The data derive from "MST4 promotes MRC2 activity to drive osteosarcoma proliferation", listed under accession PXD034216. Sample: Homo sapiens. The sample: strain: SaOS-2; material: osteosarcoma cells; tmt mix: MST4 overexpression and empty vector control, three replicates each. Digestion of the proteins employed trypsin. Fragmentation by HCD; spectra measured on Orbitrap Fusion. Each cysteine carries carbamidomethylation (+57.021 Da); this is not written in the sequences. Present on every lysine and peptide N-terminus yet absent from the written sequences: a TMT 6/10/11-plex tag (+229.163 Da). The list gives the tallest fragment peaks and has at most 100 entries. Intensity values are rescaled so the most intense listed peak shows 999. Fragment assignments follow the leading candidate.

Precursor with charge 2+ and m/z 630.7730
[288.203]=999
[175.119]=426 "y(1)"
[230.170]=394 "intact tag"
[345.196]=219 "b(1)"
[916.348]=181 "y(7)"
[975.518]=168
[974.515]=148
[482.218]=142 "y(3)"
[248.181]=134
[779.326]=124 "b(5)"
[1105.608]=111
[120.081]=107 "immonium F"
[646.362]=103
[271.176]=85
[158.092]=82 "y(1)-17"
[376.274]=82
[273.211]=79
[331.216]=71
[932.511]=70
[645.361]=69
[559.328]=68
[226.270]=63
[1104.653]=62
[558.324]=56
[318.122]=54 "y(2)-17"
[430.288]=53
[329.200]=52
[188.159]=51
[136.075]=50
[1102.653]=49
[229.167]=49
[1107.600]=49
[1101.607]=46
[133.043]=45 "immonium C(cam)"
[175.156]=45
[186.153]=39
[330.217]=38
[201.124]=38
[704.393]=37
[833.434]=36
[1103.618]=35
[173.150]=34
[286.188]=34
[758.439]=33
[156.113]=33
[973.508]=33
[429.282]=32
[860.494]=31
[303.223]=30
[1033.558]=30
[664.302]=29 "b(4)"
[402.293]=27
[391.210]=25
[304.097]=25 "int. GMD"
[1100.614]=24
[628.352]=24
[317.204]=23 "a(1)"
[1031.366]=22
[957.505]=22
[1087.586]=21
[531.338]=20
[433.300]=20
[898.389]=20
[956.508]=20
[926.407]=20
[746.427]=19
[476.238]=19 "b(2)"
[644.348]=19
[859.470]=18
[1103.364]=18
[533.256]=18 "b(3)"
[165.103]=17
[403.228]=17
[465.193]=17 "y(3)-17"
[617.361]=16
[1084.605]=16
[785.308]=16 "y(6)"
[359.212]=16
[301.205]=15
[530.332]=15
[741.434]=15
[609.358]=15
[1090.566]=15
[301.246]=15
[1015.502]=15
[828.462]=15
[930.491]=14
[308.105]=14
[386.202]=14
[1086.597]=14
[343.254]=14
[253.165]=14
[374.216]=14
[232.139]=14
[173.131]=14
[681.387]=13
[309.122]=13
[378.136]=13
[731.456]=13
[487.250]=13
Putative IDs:
1. N(+0.98)MGMDFCR (prob. 99%)
Modifications: deamidation on N1
Molecular formula: C48[13C]4H82N13[15N]O16S3
Calculated monoisotopic mass: 1259.5300 Da
Precursor error: +1.2 ppm
Intensity explained: 32%
Bonds covered: 6 of 7
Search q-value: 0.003
Precursor neutral mass: 1259.531 Da
Stretches of unproven order: F6-C7